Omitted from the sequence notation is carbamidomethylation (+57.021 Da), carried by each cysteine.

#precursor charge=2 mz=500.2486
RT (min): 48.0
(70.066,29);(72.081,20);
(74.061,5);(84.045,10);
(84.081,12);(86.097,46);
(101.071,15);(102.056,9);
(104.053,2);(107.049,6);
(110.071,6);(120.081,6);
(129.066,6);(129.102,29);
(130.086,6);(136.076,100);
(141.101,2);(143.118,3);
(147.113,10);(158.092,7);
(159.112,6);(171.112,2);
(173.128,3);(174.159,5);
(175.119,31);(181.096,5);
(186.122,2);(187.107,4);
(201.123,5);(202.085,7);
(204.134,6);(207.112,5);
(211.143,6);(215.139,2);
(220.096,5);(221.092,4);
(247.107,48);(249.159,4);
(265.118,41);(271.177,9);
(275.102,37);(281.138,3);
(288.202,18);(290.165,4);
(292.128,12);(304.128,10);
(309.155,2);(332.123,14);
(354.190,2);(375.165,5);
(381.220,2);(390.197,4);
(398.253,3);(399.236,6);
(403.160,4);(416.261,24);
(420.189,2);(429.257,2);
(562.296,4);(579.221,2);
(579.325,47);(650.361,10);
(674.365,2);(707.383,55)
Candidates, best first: {"EYGAYQLR": 0.99}
Theoretical neutral mass: 998.4821 Da; Precursor mass error: +0.5 ppm; Explained intensity: 65%; Bond coverage: 6 of 7; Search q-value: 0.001; Neutral mass: 998.483 Da
Fragment ions:
| m/z | ion |
|---|---|
| 175.119 | y1 |
| 288.202 | y2 |
| 416.261 | y3 |
| 579.325 | y4 |
| 290.165 | y4²⁺ |
| 650.361 | y5 |
| 707.383 | y6 |
| 158.092 | y1-NH3 |
| 271.177 | y2-NH3 |
| 398.253 | y3-H2O |
| 399.236 | y3-NH3 |
| 562.296 | y4-NH3 |
| 275.102 | b2-H2O |
| 332.123 | b3-H2O |
| 403.160 | b4-H2O |
| 102.056 | a1 |
| 265.118 | a2 |
| 129.066 | int GA |
| 221.092 | int YG |
| 292.128 | int YQ |
| 420.189 | int GAYQ |
| 84.045 | Imm-E-H2O |
| 86.097 | Imm-L/I |
| 101.071 | Imm-Q |
| 136.076 | Imm-Y |

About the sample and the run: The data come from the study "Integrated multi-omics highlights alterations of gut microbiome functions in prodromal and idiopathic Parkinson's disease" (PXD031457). Experimental condition: organism: human gut metagenome; material: feces. The enzyme used for digestion was trypsin. Acquisition instrument: Q Exactive HF.